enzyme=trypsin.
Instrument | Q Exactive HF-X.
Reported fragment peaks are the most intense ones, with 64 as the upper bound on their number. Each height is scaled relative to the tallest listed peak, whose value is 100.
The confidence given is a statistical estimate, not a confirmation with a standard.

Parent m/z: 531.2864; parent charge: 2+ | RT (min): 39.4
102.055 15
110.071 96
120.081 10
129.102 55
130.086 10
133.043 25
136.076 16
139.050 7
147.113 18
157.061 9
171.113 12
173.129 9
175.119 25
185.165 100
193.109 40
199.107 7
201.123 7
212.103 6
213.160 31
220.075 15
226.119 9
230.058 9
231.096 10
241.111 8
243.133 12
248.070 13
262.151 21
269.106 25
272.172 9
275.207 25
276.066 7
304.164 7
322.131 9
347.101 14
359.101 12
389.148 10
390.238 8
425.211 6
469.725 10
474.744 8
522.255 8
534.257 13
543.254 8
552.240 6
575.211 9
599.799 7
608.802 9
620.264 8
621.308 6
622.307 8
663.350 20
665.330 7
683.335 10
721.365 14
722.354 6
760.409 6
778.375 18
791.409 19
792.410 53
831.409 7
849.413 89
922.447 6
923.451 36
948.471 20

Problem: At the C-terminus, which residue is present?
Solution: K (lysine).

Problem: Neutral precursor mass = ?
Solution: Evaluating 2 × (m/z − 1.00728) gives 1060.558 Da.

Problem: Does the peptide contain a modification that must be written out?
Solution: Yes. To report: carbamidomethylation on C5.

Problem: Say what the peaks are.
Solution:
147.11,y1 +K
275.21,y2 +K
390.24,y3 +D
663.35,y5 +C[+57.0215]L
778.38,y6 +D
849.41,y7 +A
425.21,y7++
474.74,y8++ +V
213.16,b2 +LV
129.10,y1-H2O
130.09,y1-NH3
831.41,y7-H2O
185.17,a2
347.10,int ADC[+57.0215]
389.15,int DC[+57.0215]L
133.04,imm. C(cam)

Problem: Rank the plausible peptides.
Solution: LVADC[+57.0215]LDKK
Certainty: secure, 99%

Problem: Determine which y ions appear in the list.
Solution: y1, y2, y3, y5, y6, y7 and y8.